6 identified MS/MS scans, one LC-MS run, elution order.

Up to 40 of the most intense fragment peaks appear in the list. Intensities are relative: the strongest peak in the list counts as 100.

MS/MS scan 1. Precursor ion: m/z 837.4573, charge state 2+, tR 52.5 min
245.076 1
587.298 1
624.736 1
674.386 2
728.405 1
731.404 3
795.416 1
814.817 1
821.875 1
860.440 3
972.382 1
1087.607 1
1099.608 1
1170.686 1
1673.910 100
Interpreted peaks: 1673.910 (precursor) | 860.440 (y8) | 731.404 (y7) | 674.386 (y6) | 1099.608 (b11) | 1087.607 (y10) | 728.405 (y14-H2O^2+) | 587.298 (b6)
Rank 1: ISGSELKVEGVVDVSR
Certainty: 0.90
PTMs: none
Molecular formula: C71H124N20O26
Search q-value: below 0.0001
Precursor neutral mass: 1672.900 Da

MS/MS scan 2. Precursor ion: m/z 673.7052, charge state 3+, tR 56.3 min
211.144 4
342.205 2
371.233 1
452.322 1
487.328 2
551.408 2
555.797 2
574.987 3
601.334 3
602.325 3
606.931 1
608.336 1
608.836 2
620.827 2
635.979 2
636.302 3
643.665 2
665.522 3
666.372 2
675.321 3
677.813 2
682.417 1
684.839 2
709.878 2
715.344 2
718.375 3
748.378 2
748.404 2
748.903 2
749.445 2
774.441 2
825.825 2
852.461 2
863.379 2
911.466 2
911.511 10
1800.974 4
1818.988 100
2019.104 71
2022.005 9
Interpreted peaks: 1818.988 (y15) | 2019.104 (precursor) | 1800.974 (y15-H2O) | 211.144 (internal-LP) | 601.334 (b10^2+) | 675.321 (y11-H2O^2+) | 487.328 (y4) | 748.378 (y12^2+) | 852.461 (y14-H2O^2+) | 452.322 (internal-PLIK)
Rank 1: SLPLIKEEYKTDDNLIK
Certainty: 0.90
PTMs: none
Molecular formula: C91H151N21O30
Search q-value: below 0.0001
Precursor neutral mass: 2018.094 Da

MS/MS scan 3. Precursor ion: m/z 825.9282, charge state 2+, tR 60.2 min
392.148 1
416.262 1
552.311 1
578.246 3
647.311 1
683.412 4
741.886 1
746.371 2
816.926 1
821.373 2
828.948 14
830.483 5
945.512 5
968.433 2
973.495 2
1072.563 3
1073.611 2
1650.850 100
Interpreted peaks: 1650.850 (precursor) | 945.512 (y8) | 830.483 (y7) | 683.412 (y6) | 578.246 (b5) | 968.433 (b8) | 1073.611 (y9) | 821.373 (b7) | 416.262 (y3) | 816.926 (precursor-H2O^2+)
Rank 1: VSEFDKDFPAVIQR
Certainty: 0.90
PTMs: none
Molecular formula: C75H115N19O23
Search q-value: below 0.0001
Precursor neutral mass: 1649.842 Da

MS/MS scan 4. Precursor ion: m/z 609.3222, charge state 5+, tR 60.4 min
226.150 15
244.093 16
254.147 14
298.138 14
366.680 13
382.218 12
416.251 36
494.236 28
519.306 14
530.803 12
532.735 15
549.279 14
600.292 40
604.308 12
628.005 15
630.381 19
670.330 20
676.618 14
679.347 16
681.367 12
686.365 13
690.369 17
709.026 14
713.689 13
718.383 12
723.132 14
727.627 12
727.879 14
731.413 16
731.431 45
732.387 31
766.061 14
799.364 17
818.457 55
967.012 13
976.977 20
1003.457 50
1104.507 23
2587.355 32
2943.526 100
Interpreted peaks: 2943.526 (y27) | 818.457 (y8) | 731.431 (y7) | 416.251 (y4) | 2587.355 (y23) | 732.387 (b14^2+) | 630.381 (y6) | 244.093 (internal-GEG) | 530.803 (y10^2+)
Rank 1: VGEGIHLTLNENSVRFDTNKSTLTPTAK
Certainty: 0.90
PTMs: none
Molecular formula: C131H216N38O45
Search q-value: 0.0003
Precursor neutral mass: 3041.575 Da

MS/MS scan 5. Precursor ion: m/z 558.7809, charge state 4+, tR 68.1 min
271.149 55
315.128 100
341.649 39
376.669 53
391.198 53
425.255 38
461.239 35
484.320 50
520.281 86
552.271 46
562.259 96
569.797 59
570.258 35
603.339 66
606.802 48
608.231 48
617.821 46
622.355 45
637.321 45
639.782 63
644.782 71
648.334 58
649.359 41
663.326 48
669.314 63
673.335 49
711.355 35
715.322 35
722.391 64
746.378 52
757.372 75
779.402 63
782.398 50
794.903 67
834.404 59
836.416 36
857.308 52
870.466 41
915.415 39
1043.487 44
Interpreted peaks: 315.128 (internal-DAQ) | 520.281 (y4) | 757.372 (b13^2+) | 569.797 (b10-H2O^2+) | 834.404 (y7) | 648.334 (y5) | 1043.487 (b9) | 915.415 (b8) | 715.322 (b6)
Rank 1: AKEEQEAEKLIEDAQMLEK
Certainty: 0.90
PTMs: none
Molecular formula: C94H158N24O36S
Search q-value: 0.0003
Precursor neutral mass: 2231.094 Da

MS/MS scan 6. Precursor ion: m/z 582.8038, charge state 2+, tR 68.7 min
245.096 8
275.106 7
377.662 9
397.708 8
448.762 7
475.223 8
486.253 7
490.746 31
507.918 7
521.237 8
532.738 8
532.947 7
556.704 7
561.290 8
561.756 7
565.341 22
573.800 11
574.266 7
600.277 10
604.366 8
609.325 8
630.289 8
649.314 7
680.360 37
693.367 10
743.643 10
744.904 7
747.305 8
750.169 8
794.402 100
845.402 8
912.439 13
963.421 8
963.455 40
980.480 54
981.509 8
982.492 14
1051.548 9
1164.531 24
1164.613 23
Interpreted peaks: 794.402 (y7) | 980.480 (y8) | 963.455 (y8-NH3) | 680.360 (y6) | 490.746 (y8^2+) | 573.800 (precursor-H2O^2+) | 600.277 (b5) | 397.708 (y7^2+)
Rank 1: LAWNDASFLK
Certainty: 0.90
PTMs: none
Molecular formula: C55H81N13O15
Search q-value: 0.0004
Precursor neutral mass: 1163.593 Da

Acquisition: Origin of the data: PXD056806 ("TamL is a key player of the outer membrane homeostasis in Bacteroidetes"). Sample source (organism): Flavobacterium johnsoniae. Sample details: medium: CYE medium. Proteolysis: trypsin. Instrument for these spectra: timsTOF Pro.